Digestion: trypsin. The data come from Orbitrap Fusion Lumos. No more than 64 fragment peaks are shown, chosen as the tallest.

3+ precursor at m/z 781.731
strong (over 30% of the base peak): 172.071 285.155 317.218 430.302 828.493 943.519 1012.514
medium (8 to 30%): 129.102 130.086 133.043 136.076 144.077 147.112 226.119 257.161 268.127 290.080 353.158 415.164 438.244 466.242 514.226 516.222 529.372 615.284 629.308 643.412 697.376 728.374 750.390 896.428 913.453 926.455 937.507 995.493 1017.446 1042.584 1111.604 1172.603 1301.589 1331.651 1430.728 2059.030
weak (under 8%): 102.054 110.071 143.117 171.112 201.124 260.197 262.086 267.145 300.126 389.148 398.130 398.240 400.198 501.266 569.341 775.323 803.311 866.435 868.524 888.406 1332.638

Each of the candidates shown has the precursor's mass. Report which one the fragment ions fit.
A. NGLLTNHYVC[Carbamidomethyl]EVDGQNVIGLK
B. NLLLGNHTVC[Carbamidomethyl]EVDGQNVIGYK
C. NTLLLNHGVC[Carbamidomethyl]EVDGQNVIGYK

Candidate A, NGLLTNHYVC[Carbamidomethyl]EVDGQNVIGLK. b and y ions matched: 19 for A, 1 for B and 1 for C.

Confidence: near certain
Explained peaks:
* 102.054 = E immonium
* 110.071 = H immonium
* 129.102 = y1-H2O
* 130.086 = y1-NH3
* 133.043 = C(cam) immonium
* 136.076 = Y immonium
* 143.117 = int(GL-CO)
* 144.077 = a2
* 147.112 = y1
* 171.112 = int(GL)
* 172.071 = b2
* 257.161 = a3
* 260.197 = y2
* 262.086 = int(C[Carbamidomethyl]E-CO)
* 267.145 = b3-H2O
* 268.127 = b3-NH3
* 285.155 = b3
* 290.080 = int(C[Carbamidomethyl]E)
* 317.218 = y3
* 353.158 = int(TNH)
* 389.148 = int(VC[Carbamidomethyl]E)
* 398.240 = b4
* 400.198 = int(HYV)
* 430.302 = y4
* 466.242 = int(LTNH)
* 516.222 = int(TNHY)
* 529.372 = y5
* 643.412 = y6
* 750.390 = b7
* 828.493 = y8
* 896.428 = b8-NH3
* 913.453 = b8
* 943.519 = y9
* 995.493 = b9-NH3
* 1012.514 = b9
* 1042.584 = y10
* 1301.589 = b11
* 1331.651 = y12
* 1430.728 = y13
* 2059.030 = y18